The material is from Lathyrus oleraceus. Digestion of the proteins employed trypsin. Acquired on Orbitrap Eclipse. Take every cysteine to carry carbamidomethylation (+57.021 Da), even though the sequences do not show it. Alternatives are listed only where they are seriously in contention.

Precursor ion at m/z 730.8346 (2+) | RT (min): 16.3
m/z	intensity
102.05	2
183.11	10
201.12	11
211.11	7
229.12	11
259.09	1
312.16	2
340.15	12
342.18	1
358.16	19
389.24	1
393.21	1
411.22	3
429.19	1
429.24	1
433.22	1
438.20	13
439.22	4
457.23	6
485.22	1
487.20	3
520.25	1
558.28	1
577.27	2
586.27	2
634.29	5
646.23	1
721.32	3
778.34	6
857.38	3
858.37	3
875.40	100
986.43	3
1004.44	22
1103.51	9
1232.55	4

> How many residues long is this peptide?
15 amino acid residues.

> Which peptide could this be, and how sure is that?
EVEVEPGSGGSGSNR
P(correct): 99%

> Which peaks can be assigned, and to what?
{"y4+": 433.22, "y5+": 520.25, "y6+": 577.27, "y7+": 634.29, "y8+": 721.32, "y9+": 778.34, "y10+": 875.40, "y10++": 438.20, "y11+": 1004.44, "y12+": 1103.51, "y13+": 1232.55, "b2+": 229.12, "b3+": 358.16, "b4+": 457.23, "b5+": 586.27, "y10-H2O+": 857.38, "y10-NH3+": 858.37, "y10-H2O++": 429.19, "y11-H2O+": 986.43, "b2-H2O+": 211.11, "b3-H2O+": 340.15, "b4-H2O+": 439.22, "a1+": 102.05, "a2+": 201.12, "a4+": 429.24, "a5+": 558.28}

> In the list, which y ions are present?
y4, y5, y6, y7, y8, y9, y10, y11, y12 and y13.

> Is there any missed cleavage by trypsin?
No.